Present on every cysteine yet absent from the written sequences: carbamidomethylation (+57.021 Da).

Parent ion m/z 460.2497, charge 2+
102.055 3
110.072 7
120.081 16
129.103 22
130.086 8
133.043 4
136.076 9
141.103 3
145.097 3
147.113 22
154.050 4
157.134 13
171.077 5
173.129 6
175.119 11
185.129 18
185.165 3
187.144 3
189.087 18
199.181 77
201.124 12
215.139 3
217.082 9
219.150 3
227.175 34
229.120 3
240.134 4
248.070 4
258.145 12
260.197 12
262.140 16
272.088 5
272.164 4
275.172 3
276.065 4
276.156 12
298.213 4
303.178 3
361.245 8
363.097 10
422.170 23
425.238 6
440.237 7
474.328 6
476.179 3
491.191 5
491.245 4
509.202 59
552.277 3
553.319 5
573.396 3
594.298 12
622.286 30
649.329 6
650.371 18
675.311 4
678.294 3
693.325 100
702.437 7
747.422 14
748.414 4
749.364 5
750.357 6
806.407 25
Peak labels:
y1-H2O	129.103
y1-NH3	130.086
C(cam) immonium	133.043
y1	147.113
int. LA-CO	157.134
int. LS-CO	173.129
int. LA	185.129
a2	199.181
int. LS	201.124
b2	227.175
int. SC	248.070
y2	262.140
int. CD	276.065
b3	298.213
int. SCD	363.097
y3	422.170
int. LSCD	476.179
y4-H2O	491.191
y4	509.202
y5	622.286
y6-H2O	675.311
y6	693.325
y7	806.407
Top candidate: LLALSCDK (99%)
Chemical formula: C39H70N10O13S
Share of listed intensity explained: 65%
Bond coverage: 7 of 7
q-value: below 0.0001
Stretches of unproven order: none

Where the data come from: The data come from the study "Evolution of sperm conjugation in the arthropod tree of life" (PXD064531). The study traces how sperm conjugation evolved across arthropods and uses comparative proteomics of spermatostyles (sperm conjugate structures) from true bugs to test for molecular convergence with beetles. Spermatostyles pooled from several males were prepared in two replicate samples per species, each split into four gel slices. Sample conditions: organism: Cuerna striata; material: spermatostyles (pooled from several males); extract: SDS-PAGE gel slice, in-gel tryptic digest; fraction: gel slice 2. The peptides come from proteins digested with trypsin. Spectra were acquired on Orbitrap Fusion Lumos.